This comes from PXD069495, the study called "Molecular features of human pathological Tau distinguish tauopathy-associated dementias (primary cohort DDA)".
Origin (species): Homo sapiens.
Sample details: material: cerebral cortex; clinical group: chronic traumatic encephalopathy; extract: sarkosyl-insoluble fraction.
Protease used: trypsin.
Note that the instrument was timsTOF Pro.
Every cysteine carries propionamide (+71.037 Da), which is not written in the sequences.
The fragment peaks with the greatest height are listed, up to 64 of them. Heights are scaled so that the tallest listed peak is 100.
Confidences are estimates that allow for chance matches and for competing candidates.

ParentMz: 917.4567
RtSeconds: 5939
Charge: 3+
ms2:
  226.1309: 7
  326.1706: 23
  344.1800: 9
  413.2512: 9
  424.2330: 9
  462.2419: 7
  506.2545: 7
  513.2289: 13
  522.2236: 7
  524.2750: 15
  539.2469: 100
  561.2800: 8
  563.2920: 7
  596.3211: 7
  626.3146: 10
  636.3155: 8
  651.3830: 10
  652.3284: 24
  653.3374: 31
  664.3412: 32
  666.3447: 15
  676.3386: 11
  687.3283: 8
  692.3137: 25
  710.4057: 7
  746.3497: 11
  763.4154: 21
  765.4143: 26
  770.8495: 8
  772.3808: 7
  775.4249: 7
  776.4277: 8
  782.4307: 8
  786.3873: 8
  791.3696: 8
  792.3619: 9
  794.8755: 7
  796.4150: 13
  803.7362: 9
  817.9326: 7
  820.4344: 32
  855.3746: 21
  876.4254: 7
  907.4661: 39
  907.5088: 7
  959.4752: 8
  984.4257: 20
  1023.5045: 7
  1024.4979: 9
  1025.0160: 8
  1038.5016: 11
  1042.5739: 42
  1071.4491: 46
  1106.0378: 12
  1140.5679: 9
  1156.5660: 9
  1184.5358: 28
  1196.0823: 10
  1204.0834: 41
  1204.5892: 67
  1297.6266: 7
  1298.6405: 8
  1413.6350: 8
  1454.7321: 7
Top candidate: [+27.9949]-LTTPTYGDLNHLVSATMSGVTTCLR (35%)
Matched peaks:
* 462.2419 = y3
* 563.2920 = y4
* 664.3412 = y5
* 763.4154 = y6
* 820.4344 = y7
* 907.4661 = y8
* 1038.5016 = y9
* 1297.6266 = y12
* 1023.5045 = y19^2+
* 1204.0834 = y22^2+
* 344.1800 = b3
* 561.2800 = y10-18^2+
* 326.1706 = b3-18
* 524.2750 = b5-18
* 687.3283 = b6-18
* 1204.5892 = y22^2+ isotope
* 1298.6405 = y12 isotope